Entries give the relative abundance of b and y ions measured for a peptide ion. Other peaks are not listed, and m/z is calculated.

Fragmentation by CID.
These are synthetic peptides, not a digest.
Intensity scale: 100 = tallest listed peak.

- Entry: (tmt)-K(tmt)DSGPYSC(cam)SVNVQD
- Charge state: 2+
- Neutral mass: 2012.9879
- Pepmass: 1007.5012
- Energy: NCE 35
'827.419' '100' = b11++,
'876.953' '74' = b12++,
'940.982' '60' = b13++,
'702.455' '25' = b2+,
'770.398' '22' = b10++,
'720.863' '16' = b9++,
'1106.625' '9' = b6+,
'1539.788' '9' = b10+,
'587.428' '5' = b1+,
'677.347' '5' = b8++,
'846.509' '5' = b4+,
'1193.657' '5' = b7+,
'1312.547' '5' = y12+,
'1440.719' '4' = b9+,
'789.487' '3' = b3+,
'943.561' '3' = b5+,
'1353.687' '3' = b8+,
'1653.831' '3' = b11+,
'1752.899' '3' = b12+,
'908.378' '2' = y8+,
'1168.494' '2' = y10+,
'1225.515' '2' = y11+,
'597.332' '1' = b7++

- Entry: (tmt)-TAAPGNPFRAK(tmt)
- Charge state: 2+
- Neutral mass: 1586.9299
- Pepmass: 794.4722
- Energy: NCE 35
'1115.652' '100' = y8+,
'473.292' '52' = b3+,
'402.255' '40' = b2+,
'847.535' '22' = y5+,
'1186.689' '22' = y9+,
'741.409' '21' = b6+,
'1257.727' '20' = y10+,
'331.218' '19' = b1+,
'558.330' '17' = y8++,
'376.276' '9' = y1+,
'447.313' '7' = y2+,
'593.848' '7' = y9++,
'629.367' '7' = y10++,
'750.482' '7' = y4+,
'571.319' '6' = b9++,
'1018.600' '6' = y7+,
'961.578' '5' = y6+,
'1141.632' '5' = b9+,
'570.345' '4' = b4+,
'627.366' '4' = b5+,
'1212.669' '4' = b10+,
'603.414' '3' = y3+,
'606.838' '3' = b10++,
'985.530' '2' = b8+,
'424.271' '1' = y5++,
'838.462' '1' = b7+

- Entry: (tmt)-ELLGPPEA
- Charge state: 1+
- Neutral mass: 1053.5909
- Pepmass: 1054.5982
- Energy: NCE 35
'642.402' '100' = b4+,
'585.381' '83' = b3+,
'472.297' '48' = b2+,
'965.551' '46' = b7+,
'359.213' '25' = b1+,
'739.455' '16' = b5+,
'413.203' '15' = y4+,
'696.393' '5' = y7+,
'470.225' '3' = y5+,
'836.508' '2' = b6+,
'316.150' '1' = y3+,
'583.309' '1' = y6+

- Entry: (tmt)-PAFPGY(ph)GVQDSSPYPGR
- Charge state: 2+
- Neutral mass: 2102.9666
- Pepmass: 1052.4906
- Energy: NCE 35
'763.373' '100' = y7+,
'1559.653' '74' = y14+,
'1341.608' '70' = b10+,
'545.328' '62' = b3+,
'398.260' '31' = b2+,
'589.309' '24' = y5+,
'1462.600' '14' = y13+,
'1775.788' '14' = b14+,
'676.341' '13' = y6+,
'878.400' '11' = y8+,
'1706.721' '11' = y15+,
'1162.549' '10' = y11+,
'999.454' '9' = b7+,
'1006.459' '9' = y9+,
'329.193' '8' = y3+,
'942.432' '8' = b6+,
'1226.581' '8' = b9+,
'1098.522' '7' = b8+,
'1428.640' '4' = b11+,
'492.257' '3' = y4+,
'699.403' '3' = b5+,
'780.330' '3' = y14++,
'1105.527' '3' = y10+,
'1405.578' '3' = y12+,
'1777.758' '3' = y16+,
'1929.862' '3' = b16+,
'642.381' '2' = b4+,
'889.383' '2' = y16++,
'1515.672' '2' = b12+,
'1612.725' '1' = b13+

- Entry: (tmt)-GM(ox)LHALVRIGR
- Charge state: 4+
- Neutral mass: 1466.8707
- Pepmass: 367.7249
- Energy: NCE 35
'392.761' '100' = y7++,
'307.863' '35' = y8+++,
'357.243' '30' = y6++,
'461.291' '25' = y8++,
'342.689' '20' = b4++,
'345.224' '20' = y3+,
'434.227' '10' = b2+,
'484.283' '10' = b7++,
'547.311' '10' = b3+

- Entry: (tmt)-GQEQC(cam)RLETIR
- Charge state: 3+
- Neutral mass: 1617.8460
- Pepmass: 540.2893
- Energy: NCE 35
'722.874' '100' = b10++,
'666.838' '83' = y10++,
'615.809' '42' = b8++,
'518.293' '34' = y4+,
'631.377' '34' = y5+,
'494.745' '32' = b6++,
'389.251' '31' = y3+,
'415.250' '21' = b2+,
'175.119' '19' = y1+,
'672.351' '16' = b4+,
'544.293' '14' = b3+,
'394.243' '8' = y6++,
'474.258' '6' = y7++,
'551.287' '6' = b7++,
'287.192' '5' = b1+,
'602.809' '5' = y9++,
'832.382' '4' = b5+,
'288.203' '3' = y2+,
'947.509' '1' = y7+,
'1331.657' '1' = b9+

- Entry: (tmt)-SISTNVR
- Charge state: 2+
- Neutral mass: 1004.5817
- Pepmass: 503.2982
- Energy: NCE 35
'732.409' '100' = b5+,
'831.477' '66' = b6+,
'175.119' '41' = y1+,
'517.318' '34' = b3+,
'689.394' '32' = y6+,
'576.310' '30' = y5+,
'489.278' '28' = y4+,
'430.286' '27' = b2+,
'317.202' '22' = b1+,
'618.366' '22' = b4+,
'274.187' '10' = y2+,
'388.230' '8' = y3+,
'345.201' '4' = y6++,
'245.143' '2' = y4++,
'288.659' '1' = y5++

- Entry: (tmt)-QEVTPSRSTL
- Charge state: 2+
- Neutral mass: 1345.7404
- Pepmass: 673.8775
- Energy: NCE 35
'687.387' '100' = b4+,
'586.340' '90' = b3+,
'487.271' '87' = b2+,
'860.484' '72' = y8+,
'989.526' '54' = y9+,
'514.290' '42' = b7++,
'761.415' '42' = y7+,
'358.229' '40' = b1+,
'660.367' '39' = y6+,
'608.330' '28' = b9++,
'330.687' '16' = y6++,
'871.472' '14' = b6+,
'557.806' '13' = b8++,
'476.283' '6' = y4+,
'233.150' '2' = y2+,
'563.315' '2' = y5+,
'495.267' '1' = y9++